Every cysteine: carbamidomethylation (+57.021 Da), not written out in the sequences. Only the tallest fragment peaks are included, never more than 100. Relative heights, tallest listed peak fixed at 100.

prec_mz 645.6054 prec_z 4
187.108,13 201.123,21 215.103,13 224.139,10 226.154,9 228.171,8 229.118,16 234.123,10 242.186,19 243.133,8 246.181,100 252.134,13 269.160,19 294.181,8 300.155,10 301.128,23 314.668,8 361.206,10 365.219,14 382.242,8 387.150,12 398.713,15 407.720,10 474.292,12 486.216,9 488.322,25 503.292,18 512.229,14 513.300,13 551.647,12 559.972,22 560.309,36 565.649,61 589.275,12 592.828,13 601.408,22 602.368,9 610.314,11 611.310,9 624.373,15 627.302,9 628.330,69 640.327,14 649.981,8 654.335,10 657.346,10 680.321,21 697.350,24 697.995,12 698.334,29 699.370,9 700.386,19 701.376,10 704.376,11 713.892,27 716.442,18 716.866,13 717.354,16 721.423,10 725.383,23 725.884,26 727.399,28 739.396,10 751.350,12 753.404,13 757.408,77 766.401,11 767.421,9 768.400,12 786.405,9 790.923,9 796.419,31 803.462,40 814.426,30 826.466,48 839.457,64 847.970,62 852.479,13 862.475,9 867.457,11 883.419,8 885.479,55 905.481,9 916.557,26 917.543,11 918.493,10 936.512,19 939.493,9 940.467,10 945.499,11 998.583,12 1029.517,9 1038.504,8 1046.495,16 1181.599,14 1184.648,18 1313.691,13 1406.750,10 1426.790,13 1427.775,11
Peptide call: IKGDVDVSAPK[+43.0058]LEGELKGPELDVK (prob. 0.99)
PTMs: carbamylation on K11
Molecular formula: C113H191N29O39
Theoretical neutral mass: 2578.3854 Da
Error: +2.7 ppm
Backbone bonds with an ion: 15 of 23
Precursor neutral mass: 2578.392 Da
Residues the ladder does not order: I1-K2, G3-V5, P10-K11, G14-E15, L16-K17, P19-E20, V23-K24
Peak assignments:
* 246.181 = y2
* 361.206 = y3
* 474.292 = y4
* 700.386 = y6
* 757.408 = y7
* 998.583 = y9
* 1184.648 = y11
* 592.828 = y11^2
* 1313.691 = y12
* 657.346 = y12^2
* 1426.790 = y13
* 713.892 = y13^2
* 847.970 = y15^2
* 565.649 = y15^3
* 242.186 = b2
* 513.300 = b5
* 628.330 = b6
* 314.668 = b6^2
* 727.399 = b7
* 814.426 = b8
* 407.720 = b8^2
* 228.171 = y2-H2O
* 739.396 = y7-H2O
* 790.923 = y14-NH3^2
* 839.457 = y15-NH3^2
* 918.493 = y17-NH3^2
* 610.314 = b6-H2O
* 611.310 = b6-NH3
* 796.419 = b8-H2O
* 398.713 = b8-H2O^2
* 867.457 = b9-H2O
* 187.108 = internal VS
* 201.123 = internal LD-CO
* 215.103 = internal DV
* 229.118 = internal LD
* 243.133 = internal LE
* 269.160 = internal PK[+43.0058]
* 300.155 = internal LEG
* 382.242 = internal PK[+43.0058]L
* 387.150 = internal GDVD
* 697.350 = internal PK[+43.0058]LEGE

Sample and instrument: Organism(s): Homo sapiens. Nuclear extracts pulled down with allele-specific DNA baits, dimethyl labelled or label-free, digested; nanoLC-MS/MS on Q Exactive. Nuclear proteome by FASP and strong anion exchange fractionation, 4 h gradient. Protein cleavage by trypsin. Fragmentation used: HCD.